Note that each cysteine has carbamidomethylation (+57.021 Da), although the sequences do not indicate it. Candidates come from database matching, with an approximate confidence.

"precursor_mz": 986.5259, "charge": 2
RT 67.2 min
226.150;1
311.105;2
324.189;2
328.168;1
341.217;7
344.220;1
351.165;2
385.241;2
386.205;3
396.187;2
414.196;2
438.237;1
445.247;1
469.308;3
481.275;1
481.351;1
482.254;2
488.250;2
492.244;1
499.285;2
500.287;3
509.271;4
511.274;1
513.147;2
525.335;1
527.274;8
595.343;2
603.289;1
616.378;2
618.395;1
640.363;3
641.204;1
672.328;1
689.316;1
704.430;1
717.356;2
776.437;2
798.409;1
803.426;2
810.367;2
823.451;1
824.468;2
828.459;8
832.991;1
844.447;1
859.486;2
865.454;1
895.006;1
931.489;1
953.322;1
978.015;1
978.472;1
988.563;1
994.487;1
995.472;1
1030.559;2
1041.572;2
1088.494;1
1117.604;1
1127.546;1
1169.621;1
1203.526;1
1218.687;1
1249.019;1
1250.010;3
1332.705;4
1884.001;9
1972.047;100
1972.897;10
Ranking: {"SPAASLLYQVNPDFKPPK": "99%"}
PTMs: none
Chemical formula: C92H142N22O26
Monoisotopic mass: 1971.0466 Da
Precursor mass error: -4.7 ppm
Matched intensity: 66%
Observed mass: 1971.037 Da
Order not shown by the fragments: S1-A4, P12-D13, P16-K18
Peak identities:
341.217,y3
469.308,y4
616.378,y5
828.459,y7
1041.572,y9
1169.621,y10
1332.705,y11
823.451,y14++
414.196,b5
527.274,b6
640.363,b7
803.426,b8
931.489,b9
1030.559,b10
324.189,y3-NH3
396.187,b5-H2O
509.271,b6-H2O
386.205,a5
499.285,a6
978.015,p-NH3++
1972.047,p
385.241,internal-ASLL
488.250,internal-PDFK

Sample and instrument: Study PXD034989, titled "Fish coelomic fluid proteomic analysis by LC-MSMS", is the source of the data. Proteins were proteolysed with trypsin. The data come from timsTOF Pro.